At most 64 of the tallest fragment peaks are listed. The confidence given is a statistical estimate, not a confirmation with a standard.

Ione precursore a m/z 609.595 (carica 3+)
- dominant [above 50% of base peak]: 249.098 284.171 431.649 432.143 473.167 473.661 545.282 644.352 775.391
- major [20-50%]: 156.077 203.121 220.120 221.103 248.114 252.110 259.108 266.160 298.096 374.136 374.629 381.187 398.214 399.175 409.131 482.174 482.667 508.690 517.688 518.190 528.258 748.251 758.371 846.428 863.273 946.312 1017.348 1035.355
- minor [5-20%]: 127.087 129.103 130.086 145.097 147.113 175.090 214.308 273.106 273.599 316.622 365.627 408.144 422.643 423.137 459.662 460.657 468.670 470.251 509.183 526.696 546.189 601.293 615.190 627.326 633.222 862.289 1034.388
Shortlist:
#1 QHC[Carbamidomethyl]HSDDTAMVFNHK | very strong
Formula: C75H111N25O25S2
Theoretical neutral mass: 1825.7624 Da
Bonds covered: 7 of 14
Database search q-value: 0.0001
Taxon: Dreissena polymorpha
Precursor neutral mass: 1825.763 Da
Stretches of unproven order: Q1-T8
Assigned peaks: y(1) (147.113), y(2) (284.171), y(3) (398.214), y(4) (545.282), y(5) (644.352), y(6) (775.391), y(7) (846.428), b(9)^2 (526.696), y(1)-H2O (129.103), y(1)-NH3 (130.086), y(2)-H2O (266.160), y(3)-NH3 (381.187), y(4)-NH3 (528.258), y(5)-NH3 (627.326), y(6)-NH3 (758.371), b(2)-H2O (248.114), b(2)-NH3 (249.098), b(3)-H2O (408.144), b(3)-NH3 (409.131), b(4)-NH3 (546.189), b(4)-H2O^2 (273.106), b(4)-NH3^2 (273.599), b(5)-NH3 (633.222), b(5)-H2O^2 (316.622), b(6)-NH3 (748.251), b(6)-H2O^2 (374.136), b(6)-NH3^2 (374.629), b(7)-H2O (862.289), b(7)-NH3 (863.273), b(7)-H2O^2 (431.649), b(7)-NH3^2 (432.143), b(8)-H2O^2 (482.174), b(8)-NH3^2 (482.667), b(9)-NH3 (1035.355), b(9)-H2O^2 (517.688), internal-NH (252.110), internal-HC[Carbamidomethyl] (298.096), internal-FNH (399.175), b(9)-H2O^2 isotope (518.190)

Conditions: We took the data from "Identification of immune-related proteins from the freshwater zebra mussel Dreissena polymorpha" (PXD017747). Sample source (organism): Dreissena polymorpha. Digestion protease: trypsin. The instrument was Q Exactive HF.